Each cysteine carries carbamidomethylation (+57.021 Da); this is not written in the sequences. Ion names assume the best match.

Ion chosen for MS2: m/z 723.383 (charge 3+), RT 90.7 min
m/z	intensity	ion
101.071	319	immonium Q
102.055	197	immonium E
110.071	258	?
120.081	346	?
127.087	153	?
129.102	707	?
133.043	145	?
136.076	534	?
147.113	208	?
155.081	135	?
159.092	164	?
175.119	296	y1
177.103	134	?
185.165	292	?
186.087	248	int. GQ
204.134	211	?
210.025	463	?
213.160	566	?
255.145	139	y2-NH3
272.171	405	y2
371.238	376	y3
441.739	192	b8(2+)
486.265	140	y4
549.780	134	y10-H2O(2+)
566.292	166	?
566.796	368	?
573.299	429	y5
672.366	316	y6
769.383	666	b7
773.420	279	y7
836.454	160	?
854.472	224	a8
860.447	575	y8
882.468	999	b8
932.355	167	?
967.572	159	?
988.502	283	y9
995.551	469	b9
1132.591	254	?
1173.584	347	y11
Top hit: GREESPLLIGQQSTVSDVPR - 99%
Modified residues: none
Theoretical neutral mass: 2167.1233 Da
Matched intensity: 56%
Bonds covered: 12 of 19
Source protein: Fibronectin (FN1, P02751)
Position in protein: 1524-1543
Protein's organism: Homo sapiens
Observed mass: 2167.127 Da

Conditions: The sample derives from Homo sapiens. Dissociation method: HCD.